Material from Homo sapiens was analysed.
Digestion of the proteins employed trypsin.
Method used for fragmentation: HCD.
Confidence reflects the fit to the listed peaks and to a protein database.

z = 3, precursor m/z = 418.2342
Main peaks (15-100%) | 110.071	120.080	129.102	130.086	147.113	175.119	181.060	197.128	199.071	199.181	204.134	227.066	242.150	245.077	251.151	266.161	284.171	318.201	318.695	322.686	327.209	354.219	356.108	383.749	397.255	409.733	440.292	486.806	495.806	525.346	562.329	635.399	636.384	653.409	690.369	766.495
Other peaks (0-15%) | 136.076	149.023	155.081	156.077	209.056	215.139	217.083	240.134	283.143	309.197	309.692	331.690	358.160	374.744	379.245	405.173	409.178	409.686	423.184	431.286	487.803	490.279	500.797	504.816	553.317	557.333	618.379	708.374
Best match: EDELIQKIHK
Estimated confidence: 99%
Molecular formula: C55H93N15O18
Bonds covered: 9 of 9
Protein match: bMERB domain-containing protein 1 (BMERB1, Q96MC5)
Neutral mass: 1251.681 Da
Order not fixed by the main ion series: none
Assignments: 129.102 y1-H2O; 495.806 y8-H2O++; 147.113 y1; 110.071 imm H; 383.749 y6++; 227.066 b2-H2O; 653.409 y5; 284.171 y2; 440.292 y7++; 130.086 y1-NH3; 318.695 y5-NH3++; 356.108 b3-H2O; 327.209 y5++; 245.077 b2; 525.346 y4; 397.255 y3; 251.151 internal IH; 242.150 internal IQ; 266.161 y2-H2O; 636.384 y5-NH3; 562.329 y9++; 766.495 y6; 504.816 y8++; 217.083 a2; 379.245 y3-H2O; 553.317 y9-H2O++; 358.160 internal DEL